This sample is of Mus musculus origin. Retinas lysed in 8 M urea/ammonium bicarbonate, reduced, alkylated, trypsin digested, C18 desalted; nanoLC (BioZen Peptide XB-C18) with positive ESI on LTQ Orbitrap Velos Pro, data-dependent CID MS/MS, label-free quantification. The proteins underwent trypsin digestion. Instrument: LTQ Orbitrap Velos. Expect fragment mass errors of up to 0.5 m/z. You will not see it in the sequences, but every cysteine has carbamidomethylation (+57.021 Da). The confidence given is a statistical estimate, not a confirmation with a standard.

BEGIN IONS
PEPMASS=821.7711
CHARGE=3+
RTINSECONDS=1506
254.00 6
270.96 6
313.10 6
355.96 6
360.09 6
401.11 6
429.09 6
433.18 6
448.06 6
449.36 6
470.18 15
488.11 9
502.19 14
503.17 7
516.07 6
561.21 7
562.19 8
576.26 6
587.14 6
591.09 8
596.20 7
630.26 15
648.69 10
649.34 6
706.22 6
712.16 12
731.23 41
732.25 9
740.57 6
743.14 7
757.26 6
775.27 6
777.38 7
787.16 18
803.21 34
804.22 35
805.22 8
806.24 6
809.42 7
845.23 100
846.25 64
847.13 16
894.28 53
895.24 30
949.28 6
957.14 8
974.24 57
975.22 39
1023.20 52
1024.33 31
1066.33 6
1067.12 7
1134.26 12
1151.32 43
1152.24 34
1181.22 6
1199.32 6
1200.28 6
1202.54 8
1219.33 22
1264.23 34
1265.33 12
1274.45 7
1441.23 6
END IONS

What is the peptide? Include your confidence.
KANRPYDEPKLQEYTQTILR
Estimated probability: 99%

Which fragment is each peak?
401.11 is y3 +ILR, 502.19 is y4 +T, 630.26 is y5 +Q, 731.23 is y6 +T, 894.28 is y7 +Y, 1023.20 is y8 +E, 1151.32 is y9 +Q, 576.26 is y9++, 1264.23 is y10 +L, 470.18 is b4, 845.23 is b7 +PYD, 974.24 is b8 +E, 488.11 is b8++, 1199.32 is b10 +PK, 270.96 is y2-NH3, 1134.26 is y9-NH3, 1066.33 is y17-H2O++, 957.14 is b8-NH3, 591.09 is b10-H2O++, 732.25 is y6 iso1, 846.25 is b7 iso1, 895.24 is y7 iso1, 975.22 is b8 iso1, 1024.33 is y8 iso1, 1152.24 is y9 iso1, 1200.28 is b10 iso1, 1265.33 is y10 iso1